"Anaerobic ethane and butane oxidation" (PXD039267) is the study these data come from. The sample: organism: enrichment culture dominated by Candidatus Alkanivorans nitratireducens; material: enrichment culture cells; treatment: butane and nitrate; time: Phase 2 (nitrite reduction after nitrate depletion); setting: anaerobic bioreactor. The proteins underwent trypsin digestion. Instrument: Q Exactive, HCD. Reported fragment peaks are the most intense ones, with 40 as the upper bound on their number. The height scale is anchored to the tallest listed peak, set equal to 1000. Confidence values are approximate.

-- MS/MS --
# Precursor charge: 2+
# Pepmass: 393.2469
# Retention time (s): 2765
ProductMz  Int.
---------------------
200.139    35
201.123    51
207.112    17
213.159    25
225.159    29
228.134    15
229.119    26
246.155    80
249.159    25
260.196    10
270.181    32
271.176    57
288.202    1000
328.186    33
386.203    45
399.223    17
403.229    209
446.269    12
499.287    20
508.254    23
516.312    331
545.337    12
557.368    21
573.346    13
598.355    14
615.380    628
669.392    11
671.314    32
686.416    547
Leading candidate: VAVLEVR, probability 80%
Measured neutral mass: 784.479 Da
Peak identities: 403.23 (y3), 516.31 (y4), 615.38 (y5), 686.42 (y6), 270.18 (b3), 386.20 (y3-NH3), 499.29 (y4-NH3), 598.36 (y5-NH3), 669.39 (y6-NH3), 201.12 (int(EV-CO)), 213.16 (int(VL)), 229.12 (int(EV))